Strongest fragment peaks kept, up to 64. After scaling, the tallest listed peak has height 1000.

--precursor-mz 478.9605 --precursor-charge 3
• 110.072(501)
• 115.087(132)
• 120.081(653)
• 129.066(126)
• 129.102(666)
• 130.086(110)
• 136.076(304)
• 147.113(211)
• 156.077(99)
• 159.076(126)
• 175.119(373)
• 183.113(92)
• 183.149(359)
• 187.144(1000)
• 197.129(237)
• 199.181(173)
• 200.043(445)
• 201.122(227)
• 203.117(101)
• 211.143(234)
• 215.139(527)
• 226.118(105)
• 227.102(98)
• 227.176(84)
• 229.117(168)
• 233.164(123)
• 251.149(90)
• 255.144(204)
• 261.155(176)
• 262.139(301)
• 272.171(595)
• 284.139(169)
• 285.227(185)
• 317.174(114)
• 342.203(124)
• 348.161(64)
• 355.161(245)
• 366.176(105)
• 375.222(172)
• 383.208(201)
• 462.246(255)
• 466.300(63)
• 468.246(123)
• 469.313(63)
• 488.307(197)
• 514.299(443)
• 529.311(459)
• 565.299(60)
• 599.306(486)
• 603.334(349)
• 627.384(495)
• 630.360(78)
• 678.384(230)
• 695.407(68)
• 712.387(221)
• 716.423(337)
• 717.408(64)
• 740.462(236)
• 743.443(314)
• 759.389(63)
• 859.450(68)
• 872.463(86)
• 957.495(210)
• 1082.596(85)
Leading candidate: VKPEQILIIEPR
Assignment confidence: 90%
Monoisotopic mass: 1433.8606 Da
Mass error: -0.6 ppm
Stretches of unproven order: V1-I6, I9-E10
Annotated peaks:
175.119,y1
211.143,b2-NH3
255.144,y2-NH3
272.171,y2
355.161,int(PEQ)
383.208,y3-H2O
468.246,int(PEQI)
514.299,y4
565.299,b5-NH3
627.384,y5
678.384,b6-NH3
695.407,b6
740.462,y6

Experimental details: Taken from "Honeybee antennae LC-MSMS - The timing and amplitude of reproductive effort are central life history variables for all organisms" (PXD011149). Taxon: Apis mellifera. The digesting enzyme was trypsin. Mass spectrometer: Q Exactive.